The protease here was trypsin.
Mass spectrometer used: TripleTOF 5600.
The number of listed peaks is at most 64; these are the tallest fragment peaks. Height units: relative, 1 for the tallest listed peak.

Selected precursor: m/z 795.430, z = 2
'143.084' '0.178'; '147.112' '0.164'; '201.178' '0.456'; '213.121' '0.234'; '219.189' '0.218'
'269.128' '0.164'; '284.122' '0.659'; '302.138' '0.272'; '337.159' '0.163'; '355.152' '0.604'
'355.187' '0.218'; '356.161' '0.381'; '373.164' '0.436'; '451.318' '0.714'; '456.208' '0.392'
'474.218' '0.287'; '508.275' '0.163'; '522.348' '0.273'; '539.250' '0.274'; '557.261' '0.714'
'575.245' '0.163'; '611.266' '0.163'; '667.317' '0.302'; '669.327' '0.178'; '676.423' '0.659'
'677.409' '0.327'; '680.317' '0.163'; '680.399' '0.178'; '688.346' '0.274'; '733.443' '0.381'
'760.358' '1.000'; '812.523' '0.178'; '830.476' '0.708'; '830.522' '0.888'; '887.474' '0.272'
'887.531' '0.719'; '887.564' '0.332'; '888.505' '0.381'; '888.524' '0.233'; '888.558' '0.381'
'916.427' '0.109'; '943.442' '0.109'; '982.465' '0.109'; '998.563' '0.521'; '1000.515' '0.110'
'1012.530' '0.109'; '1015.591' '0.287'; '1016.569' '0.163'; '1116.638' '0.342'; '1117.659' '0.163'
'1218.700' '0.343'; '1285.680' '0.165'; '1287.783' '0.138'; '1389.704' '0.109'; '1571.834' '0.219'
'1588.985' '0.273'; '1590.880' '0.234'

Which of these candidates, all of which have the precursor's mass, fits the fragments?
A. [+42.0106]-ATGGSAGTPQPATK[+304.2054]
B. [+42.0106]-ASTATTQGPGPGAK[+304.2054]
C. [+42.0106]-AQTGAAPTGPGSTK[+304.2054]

Answer: B

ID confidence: 99%
Assigned peaks: b3-H2O = 284.12 | b3 = 302.14 | y1 = 451.32 | b5-H2O = 456.21 | b5 = 474.22 | y2 = 522.35 | b6-H2O = 557.26 | y4 = 676.42 | y5 = 733.44 | b8 = 760.36 | y7 = 887.53 | y8-NH3 = 998.56 | y8 = 1015.59 | y9 = 1116.64